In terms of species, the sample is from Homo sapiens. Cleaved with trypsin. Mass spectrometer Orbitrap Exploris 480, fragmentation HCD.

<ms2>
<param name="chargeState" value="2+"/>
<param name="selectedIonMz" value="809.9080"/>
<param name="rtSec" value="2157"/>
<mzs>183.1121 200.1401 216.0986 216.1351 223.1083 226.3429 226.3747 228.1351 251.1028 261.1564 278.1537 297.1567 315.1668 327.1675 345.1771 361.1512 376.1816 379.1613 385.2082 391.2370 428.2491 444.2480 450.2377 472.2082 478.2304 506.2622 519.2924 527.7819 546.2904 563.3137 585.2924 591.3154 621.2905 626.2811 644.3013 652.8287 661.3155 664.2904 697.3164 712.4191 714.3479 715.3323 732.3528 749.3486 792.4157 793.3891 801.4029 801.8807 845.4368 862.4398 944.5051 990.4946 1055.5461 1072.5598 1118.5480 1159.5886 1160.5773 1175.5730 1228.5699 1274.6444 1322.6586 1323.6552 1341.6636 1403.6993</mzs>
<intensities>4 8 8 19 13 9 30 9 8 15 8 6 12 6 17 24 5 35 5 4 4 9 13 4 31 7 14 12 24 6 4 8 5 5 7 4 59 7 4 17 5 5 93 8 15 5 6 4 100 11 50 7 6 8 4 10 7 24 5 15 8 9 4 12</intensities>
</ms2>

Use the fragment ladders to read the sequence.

Converting the precursor at m/z 809.9080 (2+) to neutral mass gives 1617.801 Da.

The y ladder begins at 19.018 (water plus a proton) and is read from the C-terminus:
y2 278.1537: +259.1359 = possibly K + M
y3 391.2370: +113.0833 = L/I
y4 506.2622: +115.0252 = D
y5 621.2905: +115.0283 = D
y6 749.3486: +128.0581 = Q
y7 862.4398: +113.0912 = L/I
y8 990.4946: +128.0548 = Q
y9 1118.5480: +128.0534 = Q
y10 1175.5730: +57.0250 = G
y11 1274.6444: +99.0714 = V
y12 1403.6993: +129.0549 = E
Gap from the last y ion to MH+: 215.11 = possibly K + S, or N + T, or Q + S

b ladder, read from the N-terminal end, beginning with a proton (1.007):
b2 216.1351: +215.1278 = possibly K + S
b3 345.1771: +129.0420 = E
b4 444.2480: +99.0709 = V
b? 1228.5699: +784.3219 = a gap that this step does not resolve
b? 1341.6636: +113.0937 = L/I
Last b ion to MH+ minus water: 259.13 = possibly K + M

Reading, N- to C-terminus: {215.1278}EVGQQLQDDL{259.1359} (unresolved stretches are given as masses). I and L are not distinguished.

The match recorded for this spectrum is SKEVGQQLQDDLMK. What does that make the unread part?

215.1278 = SK (calculated 215.127)
259.1359 = MK (calculated 259.135)
Peptide mass: 1617.803 Da (calculated).

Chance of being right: 0.99
Peak annotations: 1175.5730 -> y(10); 216.1351 -> b(2); 345.1771 -> b(3); 1274.6444 -> y(11); 1403.6993 -> y(12); 862.4398 -> y(7); 444.2480 -> b(4); 1323.6552 -> b(12)-H2O; 278.1537 -> y(2); 749.3486 -> y(6); 990.4946 -> y(8); 506.2622 -> y(4); 327.1675 -> b(3)-H2O; 801.4029 -> prec-NH3++; 621.2905 -> y(5); 1228.5699 -> b(11); 1118.5480 -> y(9); 1341.6636 -> b(12); 391.2370 -> y(3)